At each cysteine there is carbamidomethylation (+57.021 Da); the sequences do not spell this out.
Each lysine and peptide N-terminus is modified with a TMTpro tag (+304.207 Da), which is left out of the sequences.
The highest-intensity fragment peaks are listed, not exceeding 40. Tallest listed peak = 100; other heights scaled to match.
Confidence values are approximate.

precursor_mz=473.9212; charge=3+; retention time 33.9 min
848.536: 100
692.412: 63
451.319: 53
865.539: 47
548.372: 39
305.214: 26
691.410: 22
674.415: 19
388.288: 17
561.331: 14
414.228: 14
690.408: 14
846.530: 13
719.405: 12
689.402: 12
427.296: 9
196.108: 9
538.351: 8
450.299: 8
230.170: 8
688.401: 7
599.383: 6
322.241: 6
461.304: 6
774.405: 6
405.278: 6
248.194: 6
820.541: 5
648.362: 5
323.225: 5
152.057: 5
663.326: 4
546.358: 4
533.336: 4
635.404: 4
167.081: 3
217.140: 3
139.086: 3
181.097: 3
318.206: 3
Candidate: QQSGS(ph)PK
Reliability: 0.50
Could also be: QQS(ph)GSPK (0.45)
Localization is not certain.
Species: Mus musculus
Fragment assignments under the best match:
848.536: 100 [?]
692.412: 63 [?]
451.319: 53 [y_1]
865.539: 47 [?]
548.372: 39 [y_2]
305.214: 26 [whole tag]
691.410: 22 [?]
674.415: 19 [y_4-H3PO4]
388.288: 17 [?]
561.331: 14 [b_2]
414.228: 14 [?]
690.408: 14 [?]
846.530: 13 [?]
719.405: 12 [?]
689.402: 12 [?]
427.296: 9 [?]
196.108: 9 [?]
538.351: 8 [?]
450.299: 8 [?]
230.170: 8 [?]
688.401: 7 [?]
599.383: 6 [?]
322.241: 6 [?]
461.304: 6 [?]
774.405: 6 [b_5-H3PO4]
405.278: 6 [a_1]
248.194: 6 [?]
820.541: 5 [?]
648.362: 5 [b_3]
323.225: 5 [?]
152.057: 5 [?]
663.326: 4 [?]
546.358: 4 [?]
533.336: 4 [a_2]
635.404: 4 [?]
167.081: 3 [?]
217.140: 3 [?]
139.086: 3 [?]
181.097: 3 [?]
318.206: 3 [?]

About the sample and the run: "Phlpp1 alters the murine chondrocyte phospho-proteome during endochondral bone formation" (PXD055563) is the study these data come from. The specimen is from Mus musculus. Recorded for this sample: material: chondrocytes; extract: phosphopeptide enriched (Fe-NTA); fraction: 09. Proteolysis: trypsin. These spectra were measured on Orbitrap Fusion Lumos.